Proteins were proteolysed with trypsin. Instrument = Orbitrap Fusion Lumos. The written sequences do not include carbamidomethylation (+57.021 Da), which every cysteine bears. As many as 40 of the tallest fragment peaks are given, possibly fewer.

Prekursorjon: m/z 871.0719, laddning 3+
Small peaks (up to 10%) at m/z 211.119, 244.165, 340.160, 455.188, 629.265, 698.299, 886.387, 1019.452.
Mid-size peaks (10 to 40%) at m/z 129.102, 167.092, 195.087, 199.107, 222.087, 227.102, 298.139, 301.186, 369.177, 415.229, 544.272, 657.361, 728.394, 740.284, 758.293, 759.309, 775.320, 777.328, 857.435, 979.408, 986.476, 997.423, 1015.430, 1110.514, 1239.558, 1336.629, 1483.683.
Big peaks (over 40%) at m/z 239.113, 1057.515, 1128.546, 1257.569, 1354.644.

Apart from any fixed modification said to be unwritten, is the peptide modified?
Negative.

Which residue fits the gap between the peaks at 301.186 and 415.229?
Difference 114.043, in line with asparagine (N) (residue mass 114.043).

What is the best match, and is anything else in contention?
* THTDSSEKELEPEAAEEALENGPK (99%)

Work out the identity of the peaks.
y2 = 244.165, y3 = 301.186, y4 = 415.229, y5 = 544.272, y6 = 657.361, y7 = 728.394, y8 = 857.435, y9 = 986.476, y10 = 1057.515, y11 = 1128.546, y13 = 1354.644, b2 = 239.113, b3 = 340.160, b4 = 455.188, b7 = 758.293, b8 = 886.387, b9 = 1015.430, b11 = 1257.569, y1-H2O = 129.102, y13-H2O = 1336.629, b7-H2O = 740.284, b9-H2O = 997.423, b10-H2O = 1110.514, b11-H2O = 1239.558, a2 = 211.119, internal-EP-CO = 199.107, internal-EP = 227.102, internal-PEA = 298.139, internal-PEAA = 369.177

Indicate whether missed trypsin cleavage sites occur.
Total missed: 1 (after K8).

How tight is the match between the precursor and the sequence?
m/z calculated: 871.0717. Resulting error: +0.2 ppm.